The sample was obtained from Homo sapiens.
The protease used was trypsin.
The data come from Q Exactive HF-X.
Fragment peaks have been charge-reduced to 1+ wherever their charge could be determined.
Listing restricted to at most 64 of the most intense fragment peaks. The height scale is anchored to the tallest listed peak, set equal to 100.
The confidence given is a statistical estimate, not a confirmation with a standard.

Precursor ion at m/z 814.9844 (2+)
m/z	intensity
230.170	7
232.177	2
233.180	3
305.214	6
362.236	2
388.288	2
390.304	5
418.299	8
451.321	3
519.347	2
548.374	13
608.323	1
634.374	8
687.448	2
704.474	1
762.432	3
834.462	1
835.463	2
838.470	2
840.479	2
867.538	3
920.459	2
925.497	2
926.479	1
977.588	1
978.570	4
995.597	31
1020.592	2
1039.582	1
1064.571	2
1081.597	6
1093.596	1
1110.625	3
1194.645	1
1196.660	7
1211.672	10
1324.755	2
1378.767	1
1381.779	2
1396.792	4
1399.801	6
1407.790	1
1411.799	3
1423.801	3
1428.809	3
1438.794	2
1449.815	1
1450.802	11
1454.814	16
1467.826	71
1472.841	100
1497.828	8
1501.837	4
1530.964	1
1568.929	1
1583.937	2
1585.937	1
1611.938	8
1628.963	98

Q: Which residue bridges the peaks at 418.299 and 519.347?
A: The match is threonine (T): gap 101.048, residue mass 101.048.

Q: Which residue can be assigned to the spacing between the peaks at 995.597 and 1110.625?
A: The interval measures 115.028 and matches aspartate (D), residue mass 115.027.

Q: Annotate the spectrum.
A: 305.214: tag ion, 390.304: a1, 418.299: b1, 451.321: y1, 519.347: b2, 548.374: y2, 634.374: b3, 687.448: y3-NH3, 704.474: y3, 762.432: b4, 867.538: y4, 925.497: b5, 978.570: y5-NH3, 995.597: y5, 1064.571: b6-NH3, 1081.597: b6, 1093.596: y6-NH3, 1110.625: y6, 1194.645: y7-NH3, 1211.672: y7, 1628.963: precursor

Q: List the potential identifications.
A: [+304.2071]-ITDQYRPK[+304.2071], 99%

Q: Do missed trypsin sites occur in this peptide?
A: Count: 0.